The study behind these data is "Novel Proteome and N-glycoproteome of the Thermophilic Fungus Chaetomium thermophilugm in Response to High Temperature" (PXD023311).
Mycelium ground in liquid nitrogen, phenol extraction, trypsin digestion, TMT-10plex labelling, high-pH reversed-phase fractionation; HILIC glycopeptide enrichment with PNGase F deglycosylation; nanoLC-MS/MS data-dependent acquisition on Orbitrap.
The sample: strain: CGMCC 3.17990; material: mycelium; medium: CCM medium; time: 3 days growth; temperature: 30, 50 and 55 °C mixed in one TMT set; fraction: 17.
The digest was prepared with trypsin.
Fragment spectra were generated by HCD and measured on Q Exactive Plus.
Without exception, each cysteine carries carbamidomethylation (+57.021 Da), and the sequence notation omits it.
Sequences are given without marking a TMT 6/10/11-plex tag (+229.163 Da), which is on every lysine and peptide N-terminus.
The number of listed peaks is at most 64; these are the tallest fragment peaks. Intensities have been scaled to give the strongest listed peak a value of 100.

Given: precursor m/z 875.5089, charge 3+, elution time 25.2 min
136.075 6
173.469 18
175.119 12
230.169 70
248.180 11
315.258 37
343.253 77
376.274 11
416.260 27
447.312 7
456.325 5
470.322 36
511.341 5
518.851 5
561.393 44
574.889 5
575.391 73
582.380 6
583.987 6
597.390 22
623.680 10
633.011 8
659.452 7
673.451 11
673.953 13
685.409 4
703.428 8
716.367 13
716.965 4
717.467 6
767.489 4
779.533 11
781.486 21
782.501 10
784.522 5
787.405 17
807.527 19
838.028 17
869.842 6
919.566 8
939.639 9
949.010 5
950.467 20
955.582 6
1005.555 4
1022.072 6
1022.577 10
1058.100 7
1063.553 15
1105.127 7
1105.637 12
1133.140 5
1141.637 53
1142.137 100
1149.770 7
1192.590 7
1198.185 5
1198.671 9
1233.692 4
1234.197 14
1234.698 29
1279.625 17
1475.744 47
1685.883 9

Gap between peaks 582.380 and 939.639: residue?
The spacing comes out at 357.259. That corresponds to lysine (K) with a TMT 6/10/11-plex tag, residue mass 357.258.

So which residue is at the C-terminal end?
The residue is arginine (R).

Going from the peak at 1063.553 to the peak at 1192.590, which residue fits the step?
The spacing of 129.037 matches glutamate (E), whose residue mass is 129.043.

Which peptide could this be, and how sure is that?
LPAAKPIPVSELYAGQDIQR
P(correct): 99%

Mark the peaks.
1142.137 y19^2 iso1; 343.253 b1; 575.391 b7^2; 230.169 tag ion; 1141.637 y19^2; 1475.744 y13; 315.258 a1; 470.322 b5^2; 416.260 y3; 597.390 internal-PAAK; 781.486 b11^2; 950.467 y8; 807.527 internal-PAAKPI; 787.405 y7; 1279.625 y11; 838.028 b12^2; 1063.553 y9; 716.367 y6; 673.953 b9^2 iso1; 175.119 y1; 1105.637 b17^2 iso1; 673.451 b9^2; 1022.577 y16^2 iso1; 939.639 b5; 1685.883 y15; 919.566 b13^2; 1192.590 y10; 1105.127 b17^2; 1149.770 b7; 582.380 b4; 717.467 b10^2 iso1; 1022.072 y16^2; 136.075 Y immonium; 511.341 b3; 518.851 b6^2; 716.965 b10^2

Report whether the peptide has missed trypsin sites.
The peptide contains none.

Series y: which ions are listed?
y1, y3, y6, y7, y8, y9, y10, y11, y13, y15, y16 and y19.

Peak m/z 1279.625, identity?
mz=1279.625; ion=y11; description=the last 11 residues (SELYAGQDIQR), charge 1+

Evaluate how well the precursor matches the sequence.
A theoretical m/z of 875.5107 puts the error at -2.1 ppm.